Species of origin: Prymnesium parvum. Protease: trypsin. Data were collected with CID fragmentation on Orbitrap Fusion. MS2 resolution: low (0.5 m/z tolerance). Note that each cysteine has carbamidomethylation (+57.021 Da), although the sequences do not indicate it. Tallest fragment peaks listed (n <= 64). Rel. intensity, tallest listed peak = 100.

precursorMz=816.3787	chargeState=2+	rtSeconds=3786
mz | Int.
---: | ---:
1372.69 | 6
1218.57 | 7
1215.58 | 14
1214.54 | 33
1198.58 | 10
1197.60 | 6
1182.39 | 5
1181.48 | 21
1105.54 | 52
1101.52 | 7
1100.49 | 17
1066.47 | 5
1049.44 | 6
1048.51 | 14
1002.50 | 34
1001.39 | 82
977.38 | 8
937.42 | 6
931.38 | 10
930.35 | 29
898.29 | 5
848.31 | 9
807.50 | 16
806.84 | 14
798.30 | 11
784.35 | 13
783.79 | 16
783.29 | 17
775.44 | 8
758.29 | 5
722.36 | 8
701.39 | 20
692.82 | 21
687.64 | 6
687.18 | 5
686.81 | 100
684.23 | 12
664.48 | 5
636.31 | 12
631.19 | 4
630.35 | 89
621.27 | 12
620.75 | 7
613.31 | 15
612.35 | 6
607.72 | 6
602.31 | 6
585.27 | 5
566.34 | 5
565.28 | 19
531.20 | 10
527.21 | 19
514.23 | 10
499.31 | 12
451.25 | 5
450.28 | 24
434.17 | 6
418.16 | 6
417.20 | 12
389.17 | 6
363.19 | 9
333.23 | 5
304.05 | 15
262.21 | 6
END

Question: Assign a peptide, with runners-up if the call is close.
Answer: MGAPGIGAEDEVATADK 99%

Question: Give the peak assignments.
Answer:
262.21  y2+
333.23  y3+
417.20  y4-NH3+
434.17  y4+
499.31  a6+
527.21  b6+
686.81  y14++
722.36  y15++
807.50  p-H2O++
848.31  y8+
977.38  y9+
1048.51  y10+
1049.44  y10+ isotope
1105.54  y11+
1198.58  b13+
1218.57  y12+
1372.69  y14+

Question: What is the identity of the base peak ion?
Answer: That peak, m/z 686.81, is y14++: the last 14 residues (PGIGAEDEVATADK), charge 2+.

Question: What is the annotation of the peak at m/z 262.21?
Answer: mz=262.21; ion=y2+; description=the last 2 residues (DK), charge 1+